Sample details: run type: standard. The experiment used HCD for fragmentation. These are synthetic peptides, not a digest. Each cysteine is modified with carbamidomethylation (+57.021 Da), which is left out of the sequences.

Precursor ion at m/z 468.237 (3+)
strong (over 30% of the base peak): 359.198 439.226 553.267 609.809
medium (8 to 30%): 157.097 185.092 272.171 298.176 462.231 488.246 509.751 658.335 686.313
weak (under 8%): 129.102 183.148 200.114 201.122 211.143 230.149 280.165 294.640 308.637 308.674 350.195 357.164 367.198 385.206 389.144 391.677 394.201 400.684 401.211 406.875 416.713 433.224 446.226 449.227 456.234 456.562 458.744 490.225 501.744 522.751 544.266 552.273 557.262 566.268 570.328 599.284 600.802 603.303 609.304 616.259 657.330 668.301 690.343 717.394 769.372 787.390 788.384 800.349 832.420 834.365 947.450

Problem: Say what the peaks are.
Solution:
* 157.097 = a2
* 183.148 = int(PL-28)
* 185.092 = b2
* 201.122 = int(LS)
* 211.143 = int(PL)
* 230.149 = int(TK)
* 272.171 = y2
* 280.165 = b3-18
* 298.176 = b3
* 308.674 = y5^2+
* 350.195 = y6-18^2+
* 359.198 = y6^2+
* 367.198 = b4-18
* 385.206 = b4
* 389.144 = int(SWD)
* 401.211 = y3
* 406.875 = y10^3+
* 416.713 = y7^2+
* 439.226 = y11^3+
* 446.226 = int(TKSE)
* 449.227 = b8-18^2+
* 462.231 = parent-18^3+
* 488.246 = y4
* 501.744 = b9^2+
* 509.751 = y8^2+
* 544.266 = y9-18^2+
* 553.267 = y9^2+
* 557.262 = b10-18^2+
* 566.268 = b10^2+
* 599.284 = int(PLSWD)
* 600.802 = y10-18^2+
* 609.809 = y10^2+
* 658.335 = y11^2+
* 668.301 = b6-18
* 686.313 = b6
* 717.394 = y6
* 832.420 = y7

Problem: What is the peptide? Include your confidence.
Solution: SPLSWDTKSEPR
Assignment confidence: 99%